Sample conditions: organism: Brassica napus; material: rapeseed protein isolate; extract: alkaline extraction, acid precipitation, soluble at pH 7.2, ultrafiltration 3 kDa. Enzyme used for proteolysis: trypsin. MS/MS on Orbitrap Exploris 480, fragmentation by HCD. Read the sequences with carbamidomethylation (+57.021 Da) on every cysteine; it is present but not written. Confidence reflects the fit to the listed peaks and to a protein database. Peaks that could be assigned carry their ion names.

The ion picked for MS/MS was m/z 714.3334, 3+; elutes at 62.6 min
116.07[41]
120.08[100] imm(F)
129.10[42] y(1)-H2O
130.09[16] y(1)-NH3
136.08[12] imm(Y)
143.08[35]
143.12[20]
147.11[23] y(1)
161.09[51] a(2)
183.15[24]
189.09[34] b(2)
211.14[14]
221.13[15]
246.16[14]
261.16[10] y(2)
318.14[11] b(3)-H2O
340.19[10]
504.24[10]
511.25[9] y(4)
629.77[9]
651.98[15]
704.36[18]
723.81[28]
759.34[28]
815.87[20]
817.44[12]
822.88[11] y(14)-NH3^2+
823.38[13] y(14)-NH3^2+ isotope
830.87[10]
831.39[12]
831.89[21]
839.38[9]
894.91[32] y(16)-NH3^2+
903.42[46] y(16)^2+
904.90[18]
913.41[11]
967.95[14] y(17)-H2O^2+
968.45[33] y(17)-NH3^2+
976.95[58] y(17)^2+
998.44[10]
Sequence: STFGSPFNLLTQDAIYSNK and a calcium ion in place of two protons (+37.947 Da), position not fixed by the fragments
Estimated confidence: 0.40
Other candidates: something else [0.60]
Neutral mass: 2139.978 Da